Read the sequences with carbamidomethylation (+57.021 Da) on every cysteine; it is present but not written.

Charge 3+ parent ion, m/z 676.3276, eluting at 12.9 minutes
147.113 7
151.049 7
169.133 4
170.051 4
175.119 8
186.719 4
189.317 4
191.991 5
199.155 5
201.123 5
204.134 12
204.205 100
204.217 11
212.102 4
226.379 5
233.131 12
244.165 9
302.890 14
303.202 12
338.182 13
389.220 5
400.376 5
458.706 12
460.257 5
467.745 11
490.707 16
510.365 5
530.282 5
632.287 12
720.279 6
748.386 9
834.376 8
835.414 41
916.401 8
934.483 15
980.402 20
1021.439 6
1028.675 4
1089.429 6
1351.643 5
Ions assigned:
147.113: y1
204.134: y2
303.202: y3
748.386: y7
835.414: y8
934.483: y9
467.745: y9++
389.220: b3
460.257: b4
980.402: b8
490.707: b8++
916.401: b8-CH4SO
233.131: a2
Interpretation: M(ox)LKAEM(ox)EDLVSSKDDVGK [99%]
Molecular formula: C83H143N21O33S2
Error: +0.5 ppm
Explained intensity: 39%
Bonds covered: 9 of 17
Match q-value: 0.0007
Source protein: Myosin-11 (Myh11, O08638)
Position in protein: 1508-1525
Taxon: Mus musculus
Order taken from the database: M1-K3, E5-D8, S12-D15

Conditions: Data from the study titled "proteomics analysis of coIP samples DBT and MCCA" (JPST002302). Sample origin: Mus musculus. Heart lysates in RIPA buffer immunoprecipitated with anti-DBT, anti-MCCA or IgG on protein G beads; tryptic peptides analysed label-free by nanoLC C18 on Q Exactive HF, positive ESI, data-dependent acquisition. Sample details: treatment: IgG control pull-down. Proteins were cut into peptides with trypsin. Fragmentation method: HCD.